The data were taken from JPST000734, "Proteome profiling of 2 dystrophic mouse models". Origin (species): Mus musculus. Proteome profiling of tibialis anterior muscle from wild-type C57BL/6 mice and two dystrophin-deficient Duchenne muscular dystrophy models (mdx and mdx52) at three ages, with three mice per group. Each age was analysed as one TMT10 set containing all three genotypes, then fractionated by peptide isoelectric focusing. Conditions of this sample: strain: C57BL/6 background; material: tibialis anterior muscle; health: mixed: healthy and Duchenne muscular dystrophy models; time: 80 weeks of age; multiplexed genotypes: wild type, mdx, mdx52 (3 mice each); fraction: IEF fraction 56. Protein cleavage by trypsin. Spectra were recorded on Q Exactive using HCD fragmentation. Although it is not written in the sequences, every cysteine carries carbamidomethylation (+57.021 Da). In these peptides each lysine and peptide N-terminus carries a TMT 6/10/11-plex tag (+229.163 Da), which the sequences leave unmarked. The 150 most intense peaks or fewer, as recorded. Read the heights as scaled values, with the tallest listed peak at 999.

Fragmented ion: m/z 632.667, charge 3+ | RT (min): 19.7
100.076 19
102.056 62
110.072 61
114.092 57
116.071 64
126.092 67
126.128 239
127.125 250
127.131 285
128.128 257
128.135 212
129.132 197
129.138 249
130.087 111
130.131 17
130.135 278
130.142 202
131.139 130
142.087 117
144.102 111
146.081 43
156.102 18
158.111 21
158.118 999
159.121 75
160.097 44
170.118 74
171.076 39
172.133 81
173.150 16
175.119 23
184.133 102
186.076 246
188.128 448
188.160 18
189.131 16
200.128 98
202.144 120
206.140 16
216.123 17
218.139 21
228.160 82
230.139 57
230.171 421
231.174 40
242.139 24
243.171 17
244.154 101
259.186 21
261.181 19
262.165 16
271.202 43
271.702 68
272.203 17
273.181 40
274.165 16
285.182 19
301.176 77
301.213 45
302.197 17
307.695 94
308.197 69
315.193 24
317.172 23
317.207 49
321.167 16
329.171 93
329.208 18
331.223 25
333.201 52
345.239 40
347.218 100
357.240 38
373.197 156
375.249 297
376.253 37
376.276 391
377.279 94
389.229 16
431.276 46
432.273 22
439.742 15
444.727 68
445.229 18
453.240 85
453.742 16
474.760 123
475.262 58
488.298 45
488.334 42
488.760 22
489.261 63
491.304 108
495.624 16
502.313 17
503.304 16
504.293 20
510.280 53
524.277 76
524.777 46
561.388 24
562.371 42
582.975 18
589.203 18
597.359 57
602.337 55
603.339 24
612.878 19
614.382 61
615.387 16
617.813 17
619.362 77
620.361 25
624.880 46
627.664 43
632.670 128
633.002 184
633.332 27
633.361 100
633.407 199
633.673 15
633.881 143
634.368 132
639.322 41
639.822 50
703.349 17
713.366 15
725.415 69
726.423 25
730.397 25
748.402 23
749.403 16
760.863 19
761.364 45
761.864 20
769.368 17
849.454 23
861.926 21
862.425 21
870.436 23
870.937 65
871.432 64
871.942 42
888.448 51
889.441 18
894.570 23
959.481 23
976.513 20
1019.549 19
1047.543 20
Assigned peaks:
102.06	E immonium
126.13	tag reporter
127.13	tag reporter
127.13	tag reporter
128.13	tag reporter
128.14	tag reporter
129.13	tag reporter
129.14	tag reporter
130.13	tag reporter
130.14	tag reporter
130.14	tag reporter
131.14	tag reporter
230.17	cleaved tag
231.17	cleaved tag iso1
301.18	y3-H2O 2+
307.70	b3 2+
308.20	b3 2+ iso1
376.28	y1
377.28	y1 iso1
444.73	b5-NH3 2+
445.23	b5-NH3 2+ iso1
453.24	b5 2+
453.74	b5 2+ iso1
488.76	b6 2+
491.30	y2
524.28	b7 2+
524.78	b7 2+ iso1
597.36	b3-NH3
602.34	y3-NH3
603.34	y3-NH3 iso1
614.38	b3
615.39	b3 iso1
619.36	y3
620.36	y3 iso1
632.67	precursor 3+
633.00	precursor 3+ iso1
633.33	precursor 3+ iso2
639.32	b9 2+
639.82	b9 2+ iso1
703.35	b10 2+
725.42	b4-NH3
726.42	b4-NH3 iso1
730.40	y4-H2O
748.40	y4
749.40	y4 iso1
760.86	b11 2+
849.45	y5
888.45	b5-NH3
959.48	b6-NH3
976.51	b6
1019.55	a7
1047.54	b7
Leading candidate: IRDQM(+31.99)AATEQDK
Confidence: highly likely
Next best: n/a
Modifications: dioxidation on M5 | Elemental formula: C72[13C]8H136N20[15N]2O28S | Monoisotopic mass: 1894.9824 Da | Backbone bonds with an ion: 8 of 11 | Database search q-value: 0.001 | Protein match: Sarcoplasmic/endoplasmic reticulum calcium ATPase 1 (Atp2a1, Q8R429) | Location: 235-246 | Observed mass: 1894.979 Da